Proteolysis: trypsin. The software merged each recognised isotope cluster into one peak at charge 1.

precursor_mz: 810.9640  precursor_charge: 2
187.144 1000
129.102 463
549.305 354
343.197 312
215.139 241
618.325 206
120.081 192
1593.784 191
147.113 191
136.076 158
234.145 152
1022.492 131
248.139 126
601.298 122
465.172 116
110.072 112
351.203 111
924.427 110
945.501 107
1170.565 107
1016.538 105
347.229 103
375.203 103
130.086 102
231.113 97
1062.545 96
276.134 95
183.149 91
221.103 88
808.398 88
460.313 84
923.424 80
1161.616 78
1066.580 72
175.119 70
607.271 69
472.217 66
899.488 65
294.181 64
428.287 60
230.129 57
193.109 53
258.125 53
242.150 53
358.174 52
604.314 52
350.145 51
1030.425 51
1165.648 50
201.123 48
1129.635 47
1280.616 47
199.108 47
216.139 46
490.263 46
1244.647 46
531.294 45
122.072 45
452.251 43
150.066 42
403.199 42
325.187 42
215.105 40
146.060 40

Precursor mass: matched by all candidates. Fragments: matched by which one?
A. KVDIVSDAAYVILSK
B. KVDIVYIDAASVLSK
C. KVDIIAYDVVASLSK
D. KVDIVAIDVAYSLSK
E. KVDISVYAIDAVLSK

A

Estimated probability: 0.99
Peaks accounted for: 147.113 y1, 234.145 y2, 347.229 y3, 460.313 y4, 1066.580 y10, 1165.648 y11, 343.197 b3, 899.488 b9, 1062.545 b10, 1161.616 b11, 129.102 y1-H2O, 130.086 y1-NH3, 325.187 b3-H2O, 136.076 imm. Y